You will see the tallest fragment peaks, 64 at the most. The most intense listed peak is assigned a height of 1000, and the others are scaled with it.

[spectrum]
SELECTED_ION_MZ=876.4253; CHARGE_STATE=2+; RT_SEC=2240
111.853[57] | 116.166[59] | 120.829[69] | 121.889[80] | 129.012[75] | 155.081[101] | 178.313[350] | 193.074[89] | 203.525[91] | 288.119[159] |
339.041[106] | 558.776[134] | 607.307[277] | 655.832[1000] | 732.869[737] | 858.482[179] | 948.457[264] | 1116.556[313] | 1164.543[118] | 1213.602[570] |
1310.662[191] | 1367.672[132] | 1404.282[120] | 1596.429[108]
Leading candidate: TADPGPPPAPSSGLGTSDK
Assignment confidence: strong
Competing matches: n/a
Modified residues: none; Elemental formula: C74H118N20O29; Bond coverage: 6 of 18; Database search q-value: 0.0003; Observed mass: 1750.836 Da; Order not fixed by the main ion series: T1-D3, P8-A9, P10-K19
Peak annotations: 155.081 b2-H2O, 288.119 b3, 558.776 y12²⁺, 607.307 y13²⁺, 655.832 y14²⁺, 732.869 y16²⁺, 948.457 y10, 1116.556 y12, 1213.602 y13, 1310.662 y14, 1367.672 y15

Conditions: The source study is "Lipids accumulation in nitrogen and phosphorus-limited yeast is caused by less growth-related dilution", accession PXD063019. Species in the dataset: Yarrowia lipolytica and Rhodotorula toruloides. The proteins had been digested by trypsin. Peptides were fragmented with HCD.